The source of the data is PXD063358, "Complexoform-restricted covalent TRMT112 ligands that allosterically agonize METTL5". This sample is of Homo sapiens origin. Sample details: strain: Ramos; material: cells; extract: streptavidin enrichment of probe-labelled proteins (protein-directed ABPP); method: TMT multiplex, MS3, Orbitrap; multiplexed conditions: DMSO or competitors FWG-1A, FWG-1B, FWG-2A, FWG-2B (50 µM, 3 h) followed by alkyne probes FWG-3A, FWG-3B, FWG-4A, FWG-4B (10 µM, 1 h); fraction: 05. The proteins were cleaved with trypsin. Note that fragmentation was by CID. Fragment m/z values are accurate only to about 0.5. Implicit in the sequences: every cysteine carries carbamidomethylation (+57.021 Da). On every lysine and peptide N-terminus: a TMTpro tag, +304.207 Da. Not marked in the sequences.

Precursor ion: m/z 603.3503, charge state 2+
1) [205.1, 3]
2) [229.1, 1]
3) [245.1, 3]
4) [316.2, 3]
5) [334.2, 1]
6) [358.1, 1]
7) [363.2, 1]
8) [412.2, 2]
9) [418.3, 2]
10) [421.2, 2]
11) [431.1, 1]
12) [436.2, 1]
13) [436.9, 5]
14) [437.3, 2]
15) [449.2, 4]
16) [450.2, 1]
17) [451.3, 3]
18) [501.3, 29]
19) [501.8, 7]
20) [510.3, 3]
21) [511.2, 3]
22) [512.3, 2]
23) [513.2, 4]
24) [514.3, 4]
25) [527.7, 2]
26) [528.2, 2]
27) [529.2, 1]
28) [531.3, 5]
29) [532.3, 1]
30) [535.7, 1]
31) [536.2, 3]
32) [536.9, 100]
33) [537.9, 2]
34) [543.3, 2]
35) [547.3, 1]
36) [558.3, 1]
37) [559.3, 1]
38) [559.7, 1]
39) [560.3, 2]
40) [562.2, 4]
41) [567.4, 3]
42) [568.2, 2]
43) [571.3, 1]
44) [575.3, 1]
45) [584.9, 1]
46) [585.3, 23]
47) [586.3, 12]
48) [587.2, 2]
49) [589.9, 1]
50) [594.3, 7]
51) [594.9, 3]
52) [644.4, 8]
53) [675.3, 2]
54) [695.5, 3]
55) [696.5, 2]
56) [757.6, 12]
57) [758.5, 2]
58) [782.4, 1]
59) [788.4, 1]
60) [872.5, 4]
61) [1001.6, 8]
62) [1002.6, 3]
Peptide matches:
1. IIILDEAD: firm, 99%
Mods: only the fixed ones; Theoretical neutral mass: 1204.6876 Da; Cleavages seen: 5 of 7; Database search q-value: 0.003; Species: Homo sapiens; Specificity: one end was not made by the enzyme; Order not fixed by the main ion series: I1-I2, A7-D8
Ion assignments:
y2 +AD 205.1
y4 +DE 449.2
y5 +L 562.2
y6 +I 675.3
b2 +II 531.3
b3 +I 644.4
b4 +L 757.6
b5 +D 872.5
b6 +E 1001.6
y3-H2O 316.2
b2-H2O 513.2
precursor-H2O^2 594.3
y4+i 450.2
b2+i 532.3
b4+i 758.5
b6+i 1002.6